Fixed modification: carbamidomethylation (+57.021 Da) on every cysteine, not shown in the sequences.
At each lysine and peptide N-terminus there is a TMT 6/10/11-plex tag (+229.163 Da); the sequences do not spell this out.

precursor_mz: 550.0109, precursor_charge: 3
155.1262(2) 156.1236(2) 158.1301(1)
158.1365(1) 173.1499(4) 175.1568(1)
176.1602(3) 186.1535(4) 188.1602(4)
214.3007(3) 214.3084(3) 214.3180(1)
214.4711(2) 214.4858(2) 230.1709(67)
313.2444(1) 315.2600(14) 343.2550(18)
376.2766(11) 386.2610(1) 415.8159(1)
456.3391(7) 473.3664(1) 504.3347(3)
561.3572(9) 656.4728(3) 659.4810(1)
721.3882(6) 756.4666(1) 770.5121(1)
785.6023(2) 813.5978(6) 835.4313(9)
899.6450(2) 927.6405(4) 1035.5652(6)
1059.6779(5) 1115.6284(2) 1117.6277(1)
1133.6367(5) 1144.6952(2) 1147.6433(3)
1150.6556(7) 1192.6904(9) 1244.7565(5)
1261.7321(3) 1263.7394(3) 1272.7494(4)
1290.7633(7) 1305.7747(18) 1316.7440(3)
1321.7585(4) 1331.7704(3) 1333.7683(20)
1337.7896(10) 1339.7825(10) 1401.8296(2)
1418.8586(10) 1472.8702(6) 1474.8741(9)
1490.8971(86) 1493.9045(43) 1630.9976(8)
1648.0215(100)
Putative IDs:
  ILKNCGQK (confident)
PTMs: only the fixed ones | Elemental formula: C64[13C]12H133N16[15N]3O18S | Calculated mass: 1647.0110 Da | Precursor error: -0.1 ppm | Explained intensity: 50% | Bond coverage: 7 of 7 | Source protein: Coatomer subunit alpha (COPA, P53621) | Order taken from the database: none
Explained peaks: 230.1709: tag ion, 315.2600: a1, 343.2550: b1, 376.2766: y1, 456.3391: b2, 504.3347: y2, 561.3572: y3, 721.3882: y4, 785.6023: a3, 813.5978: b3, 835.4313: y5, 899.6450: a4, 927.6405: b4, 1144.6952: b6, 1192.6904: y6, 1244.7565: a7, 1272.7494: b7, 1305.7747: y7, 1648.0215: parent

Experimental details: The sample was sourced from Homo sapiens. Conditions of this sample: strain: iPSC line with NKX2-1 GFP and SFTPC tdTomato reporters; material: iPSC-derived alveolar epithelial type 2 cells; genotype: doxycycline-inducible KRAS G12D in AAVS1; extract: whole proteome; tmt mix: doxycycline vs vehicle. Enzyme: trypsin. Spectra were acquired on Q Exactive HF-X. These are deconvoluted peaks, so an ion of higher charge, the precursor included, can appear at its 1+ m/z.